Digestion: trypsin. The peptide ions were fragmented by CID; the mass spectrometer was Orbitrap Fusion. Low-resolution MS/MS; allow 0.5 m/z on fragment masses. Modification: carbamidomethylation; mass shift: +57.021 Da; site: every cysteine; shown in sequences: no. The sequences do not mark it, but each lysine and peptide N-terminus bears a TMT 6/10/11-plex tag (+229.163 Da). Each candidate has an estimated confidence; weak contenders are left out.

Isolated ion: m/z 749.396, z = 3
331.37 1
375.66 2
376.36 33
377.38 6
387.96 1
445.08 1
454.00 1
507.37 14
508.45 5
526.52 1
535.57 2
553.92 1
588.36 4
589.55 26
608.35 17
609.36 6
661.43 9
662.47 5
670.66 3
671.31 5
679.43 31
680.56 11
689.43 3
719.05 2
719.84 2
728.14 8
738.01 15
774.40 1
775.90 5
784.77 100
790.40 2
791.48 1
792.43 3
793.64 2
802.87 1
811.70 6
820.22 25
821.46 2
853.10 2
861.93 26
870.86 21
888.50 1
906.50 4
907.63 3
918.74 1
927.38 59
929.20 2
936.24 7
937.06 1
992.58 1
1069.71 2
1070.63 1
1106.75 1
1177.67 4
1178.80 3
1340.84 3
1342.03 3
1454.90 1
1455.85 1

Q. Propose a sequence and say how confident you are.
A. {"SGTITTSDNAYNIATMK": "very high"}

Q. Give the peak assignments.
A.
376.36: y1
377.38: y1 13C
507.37: y2
508.45: y2 13C
588.36: b4
589.55: b10++
608.35: y3
609.36: y3 13C
661.43: y4-H2O or a5
679.43: y4
680.56: y4 13C
689.43: b5
728.14: b12++
784.77: b13++
790.40: b6
791.48: b6 13C
792.43: y5
820.22: b14++
861.93: b15-H2O++ or b15-NH3++
870.86: b15++
906.50: y6
907.63: y6 13C
936.24: b16++
992.58: b8
1069.71: y7
1070.63: y7 13C
1177.67: b10
1178.80: b10 13C
1340.84: b11

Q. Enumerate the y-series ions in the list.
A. y1, y2, y3, y4, y5, y6 and y7.